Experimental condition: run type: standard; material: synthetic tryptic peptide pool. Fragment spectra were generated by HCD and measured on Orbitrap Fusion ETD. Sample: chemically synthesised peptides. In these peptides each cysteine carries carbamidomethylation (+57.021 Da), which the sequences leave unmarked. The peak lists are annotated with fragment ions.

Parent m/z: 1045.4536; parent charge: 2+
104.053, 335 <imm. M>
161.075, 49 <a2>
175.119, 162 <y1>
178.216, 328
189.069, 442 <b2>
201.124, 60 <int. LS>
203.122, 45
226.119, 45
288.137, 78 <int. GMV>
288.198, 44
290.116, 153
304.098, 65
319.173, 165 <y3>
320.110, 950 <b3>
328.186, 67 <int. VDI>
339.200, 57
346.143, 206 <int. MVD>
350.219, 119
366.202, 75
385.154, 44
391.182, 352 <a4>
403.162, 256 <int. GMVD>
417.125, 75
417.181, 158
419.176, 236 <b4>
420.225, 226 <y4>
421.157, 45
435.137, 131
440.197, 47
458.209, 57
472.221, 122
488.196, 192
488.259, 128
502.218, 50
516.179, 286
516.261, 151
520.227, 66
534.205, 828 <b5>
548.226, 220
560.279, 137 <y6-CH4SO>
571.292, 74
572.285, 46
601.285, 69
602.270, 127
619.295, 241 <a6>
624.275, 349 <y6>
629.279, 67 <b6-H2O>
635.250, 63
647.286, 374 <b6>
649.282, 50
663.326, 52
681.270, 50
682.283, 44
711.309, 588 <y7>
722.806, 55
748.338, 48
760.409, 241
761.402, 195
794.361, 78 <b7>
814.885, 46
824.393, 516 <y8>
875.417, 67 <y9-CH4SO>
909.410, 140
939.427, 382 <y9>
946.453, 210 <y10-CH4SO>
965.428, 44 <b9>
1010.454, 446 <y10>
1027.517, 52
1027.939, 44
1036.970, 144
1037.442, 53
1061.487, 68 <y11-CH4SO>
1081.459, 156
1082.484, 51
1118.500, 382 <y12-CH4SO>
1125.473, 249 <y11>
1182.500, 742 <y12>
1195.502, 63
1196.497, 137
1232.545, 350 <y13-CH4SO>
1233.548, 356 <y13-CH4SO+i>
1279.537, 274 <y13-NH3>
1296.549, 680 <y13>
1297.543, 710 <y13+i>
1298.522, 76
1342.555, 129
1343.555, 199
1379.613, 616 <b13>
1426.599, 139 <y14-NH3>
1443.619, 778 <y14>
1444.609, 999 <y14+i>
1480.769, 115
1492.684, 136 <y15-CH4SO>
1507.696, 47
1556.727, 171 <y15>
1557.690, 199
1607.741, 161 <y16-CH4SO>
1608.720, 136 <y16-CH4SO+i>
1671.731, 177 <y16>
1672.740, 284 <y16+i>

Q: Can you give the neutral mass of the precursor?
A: First m/z − 1.00728, then × 2: 2088.893 Da.

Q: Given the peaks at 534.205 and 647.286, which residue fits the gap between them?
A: The step is 113.081; leucine or isoleucine (L/I) has residue mass 113.084 and matches it.

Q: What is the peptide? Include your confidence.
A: MGMVDIFNGDADLSGM[Oxidation]TGSR - 0.99

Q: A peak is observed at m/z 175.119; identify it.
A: At m/z 175.119 the ion is y1, which denotes the last residue (R), charge 1+.

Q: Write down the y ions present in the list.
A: y1, y3, y4, y6, y7, y8, y9, y10, y11, y12, y13, y14, y15 and y16.

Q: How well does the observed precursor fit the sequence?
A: m/z calculated: 1045.4530. Resulting error: +0.6 ppm.

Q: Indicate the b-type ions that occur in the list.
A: b2, b3, b4, b5, b6, b7, b9 and b13.